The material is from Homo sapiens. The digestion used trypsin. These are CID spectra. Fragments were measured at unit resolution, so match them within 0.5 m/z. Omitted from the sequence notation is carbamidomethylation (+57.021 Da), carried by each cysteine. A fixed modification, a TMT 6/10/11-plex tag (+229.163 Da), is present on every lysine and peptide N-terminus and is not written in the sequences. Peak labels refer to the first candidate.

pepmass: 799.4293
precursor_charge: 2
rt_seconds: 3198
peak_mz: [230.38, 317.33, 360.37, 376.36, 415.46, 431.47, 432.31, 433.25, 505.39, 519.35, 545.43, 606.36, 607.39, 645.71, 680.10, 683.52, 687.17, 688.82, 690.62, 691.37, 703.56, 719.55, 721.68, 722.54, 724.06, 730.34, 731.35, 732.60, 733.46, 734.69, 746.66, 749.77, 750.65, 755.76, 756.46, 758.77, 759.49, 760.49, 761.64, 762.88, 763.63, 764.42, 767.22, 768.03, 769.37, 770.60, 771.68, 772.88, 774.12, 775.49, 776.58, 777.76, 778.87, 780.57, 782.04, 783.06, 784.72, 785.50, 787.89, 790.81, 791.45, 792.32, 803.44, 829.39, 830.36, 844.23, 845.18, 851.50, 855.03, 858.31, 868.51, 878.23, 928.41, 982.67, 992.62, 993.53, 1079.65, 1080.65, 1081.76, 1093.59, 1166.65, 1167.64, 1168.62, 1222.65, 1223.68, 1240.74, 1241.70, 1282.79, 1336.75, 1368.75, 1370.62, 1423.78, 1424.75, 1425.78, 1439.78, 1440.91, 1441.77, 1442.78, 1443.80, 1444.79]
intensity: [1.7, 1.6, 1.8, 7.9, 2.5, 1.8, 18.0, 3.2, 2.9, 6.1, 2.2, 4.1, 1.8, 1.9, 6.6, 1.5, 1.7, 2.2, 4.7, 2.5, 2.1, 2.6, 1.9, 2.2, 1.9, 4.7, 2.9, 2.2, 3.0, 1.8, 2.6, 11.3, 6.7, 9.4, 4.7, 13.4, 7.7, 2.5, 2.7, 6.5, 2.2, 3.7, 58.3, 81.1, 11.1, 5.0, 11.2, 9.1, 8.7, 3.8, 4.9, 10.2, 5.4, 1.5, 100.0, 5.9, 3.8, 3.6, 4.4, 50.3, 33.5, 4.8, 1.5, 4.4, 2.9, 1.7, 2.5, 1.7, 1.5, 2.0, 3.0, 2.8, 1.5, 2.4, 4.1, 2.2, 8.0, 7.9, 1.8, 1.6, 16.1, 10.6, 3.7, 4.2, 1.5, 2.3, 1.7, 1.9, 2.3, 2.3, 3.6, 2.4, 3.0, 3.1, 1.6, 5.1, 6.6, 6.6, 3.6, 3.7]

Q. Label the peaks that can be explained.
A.
| m/z | ion |
|---|---|
| 376.36 | y1+ |
| 505.39 | y2+ |
| 606.36 | y3+ |
| 769.37 | y4+ |
| 868.51 | y5+ |
| 982.67 | y6+ |
| 1079.65 | y7+ |
| 1166.65 | y8+ |
| 432.31 | b2+ |
| 519.35 | b3+ |
| 730.34 | b5+ |
| 829.39 | b6+ |
| 992.62 | b7+ |
| 1093.59 | b8+ |
| 1222.65 | b9+ |
| 790.81 | precursor-H2O++ |
| 433.25 | b2+ isotope |
| 607.39 | y3+ isotope |
| 731.35 | b5+ isotope |
| 830.36 | b6+ isotope |
| 993.53 | b7+ isotope |
| 1167.64 | y8+ isotope |
| 1223.68 | b9+ isotope |

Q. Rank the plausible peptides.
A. SDSPNVYTEK
Posterior probability: 99%

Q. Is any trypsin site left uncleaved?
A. There are none.

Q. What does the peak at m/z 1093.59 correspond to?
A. The ion at m/z 1093.59 is b8+, corresponding to the first 8 residues (SDSPNVYT), charge 1+.

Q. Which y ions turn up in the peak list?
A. y1, y2, y3, y4, y5, y6, y7 and y8.

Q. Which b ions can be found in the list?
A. b2, b3, b5, b6, b7, b8 and b9.